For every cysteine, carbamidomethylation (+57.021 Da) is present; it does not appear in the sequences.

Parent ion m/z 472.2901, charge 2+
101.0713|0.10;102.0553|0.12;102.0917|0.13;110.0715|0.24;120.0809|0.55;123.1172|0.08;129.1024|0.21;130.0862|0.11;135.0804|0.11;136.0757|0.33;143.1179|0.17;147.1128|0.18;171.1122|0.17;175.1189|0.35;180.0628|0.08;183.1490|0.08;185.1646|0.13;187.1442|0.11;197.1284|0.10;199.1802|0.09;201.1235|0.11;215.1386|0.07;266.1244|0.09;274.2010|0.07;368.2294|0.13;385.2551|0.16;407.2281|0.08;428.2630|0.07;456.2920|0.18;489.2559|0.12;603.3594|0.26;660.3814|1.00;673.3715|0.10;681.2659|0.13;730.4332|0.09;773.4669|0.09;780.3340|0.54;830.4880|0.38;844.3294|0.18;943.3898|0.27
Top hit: LGIGFAPIR
Confidence in the match: high, 99%
PTMs: none; Molecular formula: C45H74N12O10; Calculated monoisotopic mass: 942.5651 Da; Precursor mass error: +0.6 ppm; Matched intensity: 46%; Bonds covered: 7 of 8; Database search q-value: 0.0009; Source protein: Adenine phosphoribosyltransferase (aprt, Q6PEI8); Residues: 77-85; Species: Danio rerio; Measured neutral mass: 942.566 Da; Order taken from the database: P7-I8
Assignments: y1 175.1189, y3 385.2551, y4 456.2920, y5 603.3594, y6 660.3814, y7 773.4669, y8 830.4880, b2 171.1122, y3-NH3 368.2294, a2 143.1179, imm. F 120.0809

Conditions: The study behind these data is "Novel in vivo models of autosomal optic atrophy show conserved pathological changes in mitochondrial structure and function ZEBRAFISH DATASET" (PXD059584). The sample analysed here came from Danio rerio. Recorded for this sample: material: larval heads. Proteins were subjected to digestion with trypsin. Measured on Q Exactive. Processing: isotope clusters collapsed and converted to charge 1; other peaks left as measured.